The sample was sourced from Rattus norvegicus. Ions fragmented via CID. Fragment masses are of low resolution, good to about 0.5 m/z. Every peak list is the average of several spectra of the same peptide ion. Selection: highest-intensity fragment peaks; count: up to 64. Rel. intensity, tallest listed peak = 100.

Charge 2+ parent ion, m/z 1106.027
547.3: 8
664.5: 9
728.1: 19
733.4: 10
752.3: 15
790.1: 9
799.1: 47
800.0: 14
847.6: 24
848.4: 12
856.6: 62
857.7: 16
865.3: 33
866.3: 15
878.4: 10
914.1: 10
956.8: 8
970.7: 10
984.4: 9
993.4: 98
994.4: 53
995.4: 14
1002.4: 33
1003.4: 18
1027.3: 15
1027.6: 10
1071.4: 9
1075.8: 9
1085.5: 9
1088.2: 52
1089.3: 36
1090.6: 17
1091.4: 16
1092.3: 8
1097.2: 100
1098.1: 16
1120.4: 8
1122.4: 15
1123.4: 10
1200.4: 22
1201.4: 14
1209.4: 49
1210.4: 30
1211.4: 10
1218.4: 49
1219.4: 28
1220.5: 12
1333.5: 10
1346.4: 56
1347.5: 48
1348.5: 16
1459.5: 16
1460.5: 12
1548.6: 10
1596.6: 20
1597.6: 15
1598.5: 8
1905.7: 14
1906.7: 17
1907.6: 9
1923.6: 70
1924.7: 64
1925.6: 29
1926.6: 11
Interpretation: SALLDDHLHSEPYWSGDLR [almost certain, 99%]
Intensity explained: 67%; Bond coverage: 8 of 18; Order not shown by the fragments: S1-D5, P12-D17, L18-R19
Fragment annotation:
547.3: 8 = ?
664.5: 9 = ?
728.1: 19 = ?
733.4: 10 = ?
752.3: 15 = b7
790.1: 9 = ?
799.1: 47 = y13^2
800.0: 14 = ?
847.6: 24 = ?
848.4: 12 = ?
856.6: 62 = y14^2
857.7: 16 = ?
865.3: 33 = b8
866.3: 15 = b8 iso1
878.4: 10 = ?
914.1: 10 = ?
956.8: 8 = ?
970.7: 10 = ?
984.4: 9 = b9-18
993.4: 98 = y8
994.4: 53 = y8 iso1
995.4: 14 = ?
1002.4: 33 = b9
1003.4: 18 = b9 iso1
1027.3: 15 = ?
1027.6: 10 = ?
1071.4: 9 = b10-18
1075.8: 9 = ?
1085.5: 9 = ?
1088.2: 52 = ?
1089.3: 36 = ?
1090.6: 17 = ?
1091.4: 16 = ?
1092.3: 8 = ?
1097.2: 100 = prec-18^2
1098.1: 16 = ?
1120.4: 8 = ?
1122.4: 15 = y9
1123.4: 10 = y9 iso1
1200.4: 22 = b11-18
1201.4: 14 = b11-18 iso1
1209.4: 49 = y10
1210.4: 30 = y10 iso1
1211.4: 10 = ?
1218.4: 49 = b11
1219.4: 28 = b11 iso1
1220.5: 12 = ?
1333.5: 10 = ?
1346.4: 56 = y11
1347.5: 48 = y11 iso1
1348.5: 16 = ?
1459.5: 16 = y12
1460.5: 12 = ?
1548.6: 10 = ?
1596.6: 20 = y13
1597.6: 15 = y13 iso1
1598.5: 8 = ?
1905.7: 14 = b17-18
1906.7: 17 = b17-18 iso1
1907.6: 9 = ?
1923.6: 70 = b17
1924.7: 64 = b17 iso1
1925.6: 29 = ?
1926.6: 11 = ?